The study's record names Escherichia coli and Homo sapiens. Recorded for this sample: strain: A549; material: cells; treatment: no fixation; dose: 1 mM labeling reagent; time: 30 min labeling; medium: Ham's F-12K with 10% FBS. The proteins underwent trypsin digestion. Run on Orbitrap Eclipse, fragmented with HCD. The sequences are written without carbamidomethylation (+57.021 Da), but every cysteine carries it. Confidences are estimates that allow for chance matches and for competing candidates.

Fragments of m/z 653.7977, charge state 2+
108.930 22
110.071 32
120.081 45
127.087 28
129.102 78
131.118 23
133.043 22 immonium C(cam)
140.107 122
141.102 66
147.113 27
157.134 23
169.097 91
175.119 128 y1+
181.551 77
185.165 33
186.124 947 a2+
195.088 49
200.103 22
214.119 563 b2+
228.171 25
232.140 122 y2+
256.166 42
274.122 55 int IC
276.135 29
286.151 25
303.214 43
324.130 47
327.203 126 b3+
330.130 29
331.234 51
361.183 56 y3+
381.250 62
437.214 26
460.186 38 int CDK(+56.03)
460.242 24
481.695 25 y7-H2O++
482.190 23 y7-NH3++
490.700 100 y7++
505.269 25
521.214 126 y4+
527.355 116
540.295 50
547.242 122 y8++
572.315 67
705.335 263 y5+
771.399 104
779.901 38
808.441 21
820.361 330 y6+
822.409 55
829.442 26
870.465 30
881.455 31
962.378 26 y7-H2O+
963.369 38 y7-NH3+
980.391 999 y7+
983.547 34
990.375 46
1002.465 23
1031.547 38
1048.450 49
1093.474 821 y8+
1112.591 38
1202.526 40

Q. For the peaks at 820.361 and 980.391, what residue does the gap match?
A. It works out to 160.030, which fits cysteine (C) with carbamidomethylation (residue mass 160.031).

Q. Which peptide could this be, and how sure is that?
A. NVICDK(+56.03)CEGR
Match probability: 0.90
Lower-ranked matches: none in contention

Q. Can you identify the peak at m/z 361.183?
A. The peak at m/z 361.183 is y3+: the last 3 residues (EGR), charge 1+.

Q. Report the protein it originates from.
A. DnaJ homolog subfamily A member 1 (DNAJA1, P31689, Homo sapiens), residues 131 to 140.

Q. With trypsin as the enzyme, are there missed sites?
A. Count: 0.